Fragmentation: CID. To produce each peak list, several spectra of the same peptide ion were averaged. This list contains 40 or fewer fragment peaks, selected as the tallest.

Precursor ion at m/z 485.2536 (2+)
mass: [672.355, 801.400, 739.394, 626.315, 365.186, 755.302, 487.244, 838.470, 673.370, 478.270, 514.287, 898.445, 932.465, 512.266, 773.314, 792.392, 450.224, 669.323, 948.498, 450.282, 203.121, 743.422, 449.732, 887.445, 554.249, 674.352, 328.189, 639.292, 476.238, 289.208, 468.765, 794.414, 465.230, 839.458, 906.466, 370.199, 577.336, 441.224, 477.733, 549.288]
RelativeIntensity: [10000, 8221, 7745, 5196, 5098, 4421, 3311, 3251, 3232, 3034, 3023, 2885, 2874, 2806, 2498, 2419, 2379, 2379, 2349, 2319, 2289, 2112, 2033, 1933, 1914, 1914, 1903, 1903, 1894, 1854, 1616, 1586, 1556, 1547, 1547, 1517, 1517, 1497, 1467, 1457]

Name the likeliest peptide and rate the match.
APEGTPEIR (secure)

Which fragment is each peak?
441.224: internal TPEI, 449.732: y8++, 476.238: prec-H2O++, 514.287: y4+, 672.355: y6+, 673.370: y6+ iso1, 801.400: y7+, 898.445: y8+

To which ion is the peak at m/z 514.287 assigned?
m/z: 514.287 | Ion: y4+ | Description: the last 4 residues (PEIR), charge 1+

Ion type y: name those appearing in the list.
y4, y6, y7 and y8.